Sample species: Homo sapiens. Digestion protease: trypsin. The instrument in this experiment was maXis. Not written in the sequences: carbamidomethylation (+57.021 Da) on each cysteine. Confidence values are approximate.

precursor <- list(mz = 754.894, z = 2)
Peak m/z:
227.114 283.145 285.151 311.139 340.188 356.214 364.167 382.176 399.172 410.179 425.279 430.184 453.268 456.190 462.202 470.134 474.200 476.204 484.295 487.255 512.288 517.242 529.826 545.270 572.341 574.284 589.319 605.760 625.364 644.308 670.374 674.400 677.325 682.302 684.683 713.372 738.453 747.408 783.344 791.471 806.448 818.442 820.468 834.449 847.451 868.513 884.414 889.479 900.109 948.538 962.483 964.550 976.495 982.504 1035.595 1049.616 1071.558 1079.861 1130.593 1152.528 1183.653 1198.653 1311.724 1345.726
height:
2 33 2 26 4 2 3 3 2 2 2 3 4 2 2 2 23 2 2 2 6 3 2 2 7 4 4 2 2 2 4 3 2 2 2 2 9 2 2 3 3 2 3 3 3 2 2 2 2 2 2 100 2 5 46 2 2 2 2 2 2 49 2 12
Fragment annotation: 283.145 a2, 311.139 b2, 340.188 int(PEL), 382.176 int(FYA), 453.268 int(PELL), 456.190 b3-H2O, 474.200 b3, 512.288 y4, 625.364 y5, 738.453 y6, 747.408 int(PELLFF), 884.414 b7, 964.550 y8, 1035.595 y9, 1198.653 y10, 1345.726 y11
Candidate sequences:
1. YFYAPELLFFAK (very high, 99%)
Molecular formula: C79H105N13O17
Theoretical neutral mass: 1507.7751 Da
Matched intensity: 73%
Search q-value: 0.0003
Protein match: Albumin (ALB, P02768)
Position in protein: 172-183
Neutral mass: 1507.773 Da
Cleavage: one end was not made by the enzyme
Residues the ladder does not order: P5-E6, F9-K12